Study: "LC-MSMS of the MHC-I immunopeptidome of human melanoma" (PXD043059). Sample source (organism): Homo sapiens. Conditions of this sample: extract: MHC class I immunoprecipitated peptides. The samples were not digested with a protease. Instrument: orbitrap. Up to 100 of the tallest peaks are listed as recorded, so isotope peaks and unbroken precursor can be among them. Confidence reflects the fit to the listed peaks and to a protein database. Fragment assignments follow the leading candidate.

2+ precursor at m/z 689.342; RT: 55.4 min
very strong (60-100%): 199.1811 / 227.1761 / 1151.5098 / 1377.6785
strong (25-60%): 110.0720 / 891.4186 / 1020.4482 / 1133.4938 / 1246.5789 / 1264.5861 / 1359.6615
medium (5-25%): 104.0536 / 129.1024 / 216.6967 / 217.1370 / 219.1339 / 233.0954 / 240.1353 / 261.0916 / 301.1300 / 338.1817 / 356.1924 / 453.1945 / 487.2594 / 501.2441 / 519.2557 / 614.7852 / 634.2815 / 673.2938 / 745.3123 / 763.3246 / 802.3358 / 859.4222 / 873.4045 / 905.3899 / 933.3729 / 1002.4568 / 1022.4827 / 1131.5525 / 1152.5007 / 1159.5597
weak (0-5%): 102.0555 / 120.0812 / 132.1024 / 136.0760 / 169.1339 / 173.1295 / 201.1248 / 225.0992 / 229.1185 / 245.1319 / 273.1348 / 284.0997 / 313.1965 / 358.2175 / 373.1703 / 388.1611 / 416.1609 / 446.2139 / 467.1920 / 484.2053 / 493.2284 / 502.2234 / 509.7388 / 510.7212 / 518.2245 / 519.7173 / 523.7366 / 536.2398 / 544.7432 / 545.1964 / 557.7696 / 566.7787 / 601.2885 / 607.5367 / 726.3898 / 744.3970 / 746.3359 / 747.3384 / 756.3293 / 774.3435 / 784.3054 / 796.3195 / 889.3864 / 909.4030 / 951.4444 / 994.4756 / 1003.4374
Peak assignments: 132.1024 = y1 +L, 219.1339 = y2 +S, 356.1924 = y3 +H, 519.2557 = y4 +Y, 634.2815 = y5 +D, 763.3246 = y6 +E, 891.4186 = y7 +K, 446.2139 = y7^2+, 1151.5098 = y9 +ME, 1264.5861 = y10 +L, 227.1761 = b2 +LL, 358.2175 = b3 +M, 487.2594 = b4 +E, 744.3970 = b6 +KE, 859.4222 = b7 +D, 1022.4827 = b8 +Y, 1159.5597 = b9 +H, 1246.5789 = b10 +S, 201.1248 = y2-18, 338.1817 = y3-18, 501.2441 = y4-18, 745.3123 = y6-18, 873.4045 = y7-18, 1002.4568 = y8-18, 1003.4374 = y8-17, 502.2234 = y8-17^2+, 1133.4938 = y9-18, 726.3898 = b6-18, 614.7852 = b10-18^2+, 199.1811 = a2, 1131.5525 = a9, 1377.6785 = prec, 217.1370 = int LM-28, 225.0992 = int HS, 233.0954 = int ME-28, 245.1319 = int LM, 261.0916 = int ME, 273.1348 = int YH-28, 301.1300 = int YH, 373.1703 = int KED, 388.1611 = int YHS, 518.2245 = int MEKE, 545.1964 = int EDYH, 102.0555 = immonium E, 104.0536 = immonium M, 110.0720 = immonium H, 136.0760 = immonium Y
Hits:
  LLMEKEDYHSL (confidence 0.99)
PTMs: none | Theoretical neutral mass: 1376.6646 Da | Intensity explained: 77% | From protein: Tyrosinase (TYR, P14679) | Position in protein: 514-524 | Order taken from the database: none